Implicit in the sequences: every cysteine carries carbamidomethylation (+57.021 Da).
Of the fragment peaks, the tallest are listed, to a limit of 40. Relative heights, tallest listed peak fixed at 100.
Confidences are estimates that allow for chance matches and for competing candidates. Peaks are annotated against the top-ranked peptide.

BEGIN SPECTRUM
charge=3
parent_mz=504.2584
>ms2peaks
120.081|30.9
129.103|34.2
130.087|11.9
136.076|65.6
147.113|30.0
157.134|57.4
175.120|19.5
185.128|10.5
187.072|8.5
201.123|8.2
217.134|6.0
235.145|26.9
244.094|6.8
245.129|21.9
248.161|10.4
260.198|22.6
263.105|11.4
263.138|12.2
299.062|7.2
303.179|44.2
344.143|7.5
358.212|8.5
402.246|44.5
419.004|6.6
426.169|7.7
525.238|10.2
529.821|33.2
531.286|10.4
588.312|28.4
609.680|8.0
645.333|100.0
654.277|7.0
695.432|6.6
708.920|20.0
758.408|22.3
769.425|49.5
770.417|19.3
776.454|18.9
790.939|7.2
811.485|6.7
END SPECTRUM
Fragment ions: 175.120 y1 +R; 303.179 y3 +AG; 402.246 y4 +V; 531.286 y5 +E; 588.312 y6 +G; 645.333 y7 +G; 758.408 y8 +I; 263.138 b2 +VY; 525.238 b4 +FD; 245.129 b2-H2O; 235.145 a2; 187.072 internal-GE; 244.094 internal-GGE; 263.105 internal-FD; 344.143 internal-DVE; 426.169 internal-YFD; 120.081 immonium F; 136.076 immonium Y
Sequence: VYFDVEIGGEVAGR (confidence 99%)
Modified residues: none | Calculated monoisotopic mass: 1509.7464 Da | Mass error: +4.6 ppm | Bond coverage: 9 of 13 | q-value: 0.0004 | Precursor neutral mass: 1509.753 Da | Order taken from the database: V1-Y2, F3-D4, V5-E6, A12-G13

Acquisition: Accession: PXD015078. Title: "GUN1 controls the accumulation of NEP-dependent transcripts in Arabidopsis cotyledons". The sample derives from Arabidopsis thaliana. Sample details: strain: Col-0; genotype: wild type; material: seedlings (cotyledons); treatment: none (no lincomycin); time: 6 days after sowing; extract: soluble protein fraction. The protein sample was treated with trypsin for digestion. Run on Q Exactive.